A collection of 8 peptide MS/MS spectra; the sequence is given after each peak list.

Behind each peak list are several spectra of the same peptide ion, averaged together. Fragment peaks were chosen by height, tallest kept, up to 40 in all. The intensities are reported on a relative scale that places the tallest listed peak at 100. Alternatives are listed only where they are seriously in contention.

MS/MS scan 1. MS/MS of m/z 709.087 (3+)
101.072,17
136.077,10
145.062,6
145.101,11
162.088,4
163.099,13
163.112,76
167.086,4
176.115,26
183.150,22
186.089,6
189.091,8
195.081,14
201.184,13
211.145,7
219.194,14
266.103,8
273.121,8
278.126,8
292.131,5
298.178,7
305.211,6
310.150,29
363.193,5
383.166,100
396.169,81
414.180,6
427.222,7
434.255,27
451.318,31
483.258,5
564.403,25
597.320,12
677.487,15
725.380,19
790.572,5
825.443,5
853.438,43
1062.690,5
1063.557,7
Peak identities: 101.07 = imm Q, 136.08 = imm Y, 273.12 = int. SGQ, 298.18 = int. PIS, 305.21 = cleaved tag, 434.26 = b1, 451.32 = y1, 483.26 = int. PISGQ, 564.40 = y2, 597.32 = b2, 677.49 = y3, 725.38 = b3, 790.57 = y4, 825.44 = a4, 853.44 = b4, 1062.69 = y7
Match: [iTRAQ8plex]-EYQQPISGQLLLK[iTRAQ8plex]
Conf.: 99%
Modifications: an iTRAQ 8-plex tag on the N-terminus and an iTRAQ 8-plex tag on K13
Molecular formula: C83[13C]14H161N23[15N]2O27
Calculated mass: 2124.2404 Da

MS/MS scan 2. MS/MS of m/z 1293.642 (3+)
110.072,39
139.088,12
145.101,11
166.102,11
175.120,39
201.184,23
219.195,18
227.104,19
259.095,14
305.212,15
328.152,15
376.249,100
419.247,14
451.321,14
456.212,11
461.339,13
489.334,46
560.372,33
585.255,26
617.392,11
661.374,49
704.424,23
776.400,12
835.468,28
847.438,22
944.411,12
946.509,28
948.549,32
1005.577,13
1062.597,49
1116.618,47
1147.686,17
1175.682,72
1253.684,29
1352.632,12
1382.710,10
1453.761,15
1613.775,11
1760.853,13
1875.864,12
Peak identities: 110.07 = imm H, 175.12 = y1, 227.10 = int. PE, 305.21 = cleaved tag, 328.15 = int. PET, 376.25 = b1, 419.25 = y3, 456.21 = int. PETQ, 461.34 = a2, 489.33 = b2, 560.37 = b3, 585.26 = int. PETQE, 617.39 = b4, 661.37 = y5, 704.42 = b5, 776.40 = y6, 835.47 = b6, 847.44 = y7, 946.51 = y8, 948.55 = b7, 1005.58 = b8, 1062.60 = b9, 1116.62 = y10, 1147.69 = a10, 1175.68 = b10, 1253.68 = y11, 1352.63 = y23++, 1382.71 = y12, 1453.76 = y13, 1613.78 = y14, 1760.85 = y15, 1875.86 = y16
Match: [iTRAQ8plex]-AIAGSMIGGIPETQEMLDFC[Carbamidomethyl]AEHGIVADIEMIR
Conf.: 99%
Modifications: an iTRAQ 8-plex tag on the N-terminus and carbamidomethylation on C20
Molecular formula: C160[13C]7H272N43[15N]O53S4
Calculated mass: 3877.9029 Da

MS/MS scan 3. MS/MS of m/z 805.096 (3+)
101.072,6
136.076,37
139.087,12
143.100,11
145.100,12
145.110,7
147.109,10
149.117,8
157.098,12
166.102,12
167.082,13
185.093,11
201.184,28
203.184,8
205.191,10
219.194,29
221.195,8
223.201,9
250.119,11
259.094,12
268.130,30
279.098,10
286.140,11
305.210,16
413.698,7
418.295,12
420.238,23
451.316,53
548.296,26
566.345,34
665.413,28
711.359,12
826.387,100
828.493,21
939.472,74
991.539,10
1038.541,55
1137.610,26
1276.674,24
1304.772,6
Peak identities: 136.08 = imm Y, 157.10 = int. PS-CO, 167.08 = int. PS-H2O, 185.09 = int. PS, 268.13 = int. PST-H2O, 279.10 = int. YD, 286.14 = int. PST, 305.21 = cleaved tag, 420.24 = b1, 451.32 = y1, 548.30 = b3, 566.35 = y2, 665.41 = y3, 711.36 = b4, 826.39 = b5, 939.47 = b6, 991.54 = y5, 1038.54 = b7, 1137.61 = b8, 1276.67 = y8
Match: [iTRAQ8plex]-DGAYDLVVPSTYYVDK[iTRAQ8plex]
Conf.: 99%
Modifications: an iTRAQ 8-plex tag on the N-terminus and an iTRAQ 8-plex tag on K16
Molecular formula: C97[13C]14H169N23[15N]2O34
Calculated mass: 2412.2674 Da

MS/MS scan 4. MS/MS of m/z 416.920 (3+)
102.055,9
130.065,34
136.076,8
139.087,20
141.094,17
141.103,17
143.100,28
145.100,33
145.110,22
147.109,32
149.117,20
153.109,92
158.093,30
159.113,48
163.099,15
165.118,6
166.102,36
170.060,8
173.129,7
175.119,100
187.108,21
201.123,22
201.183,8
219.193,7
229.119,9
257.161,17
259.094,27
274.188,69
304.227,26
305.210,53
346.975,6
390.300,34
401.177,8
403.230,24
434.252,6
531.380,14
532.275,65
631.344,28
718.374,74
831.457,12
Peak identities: 102.06 = imm E, 158.09 = y1-NH3, 159.11 = int. SV-CO, 173.13 = int. IS-CO, 175.12 = y1, 187.11 = int. SV, 201.12 = int. IS, 229.12 = int. VE, 257.16 = y2-NH3, 259.09 = int. EE, 274.19 = y2, 305.21 = cleaved tag, 390.30 = a1, 403.23 = y3, 531.38 = b2, 532.28 = y4, 631.34 = y5, 718.37 = y6, 831.46 = y7
Match: [iTRAQ8plex]-IISVEEVR
Conf.: 99%
Modifications: an iTRAQ 8-plex tag on the N-terminus
Molecular formula: C48[13C]7H97N14[15N]O17
Calculated mass: 1247.7392 Da

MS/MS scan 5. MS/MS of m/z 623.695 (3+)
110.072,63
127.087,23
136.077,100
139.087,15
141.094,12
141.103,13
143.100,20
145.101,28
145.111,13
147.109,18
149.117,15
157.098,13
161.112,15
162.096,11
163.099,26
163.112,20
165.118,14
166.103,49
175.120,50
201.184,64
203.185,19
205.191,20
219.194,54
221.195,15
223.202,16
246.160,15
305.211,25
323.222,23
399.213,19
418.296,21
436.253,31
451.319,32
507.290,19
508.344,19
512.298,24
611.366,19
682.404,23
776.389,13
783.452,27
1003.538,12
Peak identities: 110.07 = imm H, 136.08 = imm Y, 246.16 = y2-NH3++, 305.21 = cleaved tag, 418.30 = b1, 451.32 = y1, 508.34 = y2
Match: [iTRAQ8plex]-IHTSYENVLGK[iTRAQ8plex]
Conf.: 90%
Modifications: an iTRAQ 8-plex tag on the N-terminus and an iTRAQ 8-plex tag on K11
Molecular formula: C70[13C]14H137N21[15N]2O24
Calculated mass: 1868.0617 Da

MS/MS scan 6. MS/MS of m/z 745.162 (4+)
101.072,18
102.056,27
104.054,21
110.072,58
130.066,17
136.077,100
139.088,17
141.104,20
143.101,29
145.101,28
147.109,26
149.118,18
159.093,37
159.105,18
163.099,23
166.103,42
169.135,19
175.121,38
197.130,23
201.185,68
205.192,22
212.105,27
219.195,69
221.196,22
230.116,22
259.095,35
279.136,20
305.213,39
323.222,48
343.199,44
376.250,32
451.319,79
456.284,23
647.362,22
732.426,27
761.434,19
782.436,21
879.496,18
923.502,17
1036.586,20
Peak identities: 102.06 = imm E, 136.08 = imm Y, 175.12 = y1, 305.21 = cleaved tag, 376.25 = b1, 647.36 = y5, 732.43 = b4, 879.50 = b5
Match: [iTRAQ8plex]-AIENFYISNNK[iTRAQ8plex]ISDIPEFVR
Conf.: 90%
Modifications: an iTRAQ 8-plex tag on the N-terminus and an iTRAQ 8-plex tag on K11
Molecular formula: C122[13C]14H213N33[15N]2O39
Calculated mass: 2976.6170 Da

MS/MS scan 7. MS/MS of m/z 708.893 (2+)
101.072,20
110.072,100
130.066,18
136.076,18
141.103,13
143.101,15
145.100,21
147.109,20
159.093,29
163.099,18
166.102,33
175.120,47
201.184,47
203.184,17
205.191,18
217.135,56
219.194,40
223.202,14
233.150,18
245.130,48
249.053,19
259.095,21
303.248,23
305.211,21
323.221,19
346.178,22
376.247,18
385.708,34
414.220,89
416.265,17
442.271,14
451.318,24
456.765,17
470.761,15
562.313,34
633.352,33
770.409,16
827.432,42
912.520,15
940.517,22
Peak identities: 110.07 = imm H, 233.15 = y2, 305.21 = cleaved tag, 346.18 = int. PFT, 376.25 = b1, 385.71 = b5++, 414.22 = b6++, 470.76 = b7++, 562.31 = b3, 633.35 = b4, 770.41 = b5, 827.43 = b6, 912.52 = a7, 940.52 = b7
Match: [iTRAQ8plex]-AADAHGIPFTL
Conf.: 99%
Modifications: an iTRAQ 8-plex tag on the N-terminus
Molecular formula: C58[13C]7H101N16[15N]O18
Calculated mass: 1415.7716 Da

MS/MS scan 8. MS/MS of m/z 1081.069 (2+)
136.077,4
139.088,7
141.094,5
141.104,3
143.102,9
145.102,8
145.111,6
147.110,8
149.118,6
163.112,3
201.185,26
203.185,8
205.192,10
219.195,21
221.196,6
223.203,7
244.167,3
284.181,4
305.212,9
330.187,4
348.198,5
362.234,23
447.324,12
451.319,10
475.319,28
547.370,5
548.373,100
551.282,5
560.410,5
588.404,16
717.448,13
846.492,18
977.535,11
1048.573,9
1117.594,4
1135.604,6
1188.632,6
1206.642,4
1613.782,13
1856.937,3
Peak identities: 136.08 = imm Y, 305.21 = cleaved tag, 362.23 = b1, 447.32 = a2, 451.32 = y1, 475.32 = b2, 548.37 = y2, 560.41 = a3, 588.40 = b3, 717.45 = b4, 846.49 = b5, 977.54 = b6, 1048.57 = b7, 1117.59 = b8-H2O, 1135.60 = b8, 1188.63 = b9-H2O, 1206.64 = b9, 1613.78 = b12
Match: [iTRAQ8plex]-GLIEEMASAYEDPK[iTRAQ8plex]
Conf.: 99%
Modifications: an iTRAQ 8-plex tag on the N-terminus and an iTRAQ 8-plex tag on K14
Molecular formula: C81[13C]14H153N21[15N]2O31S
Calculated mass: 2160.1234 Da

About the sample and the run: Sample: Escherichia coli. Fragmented by HCD.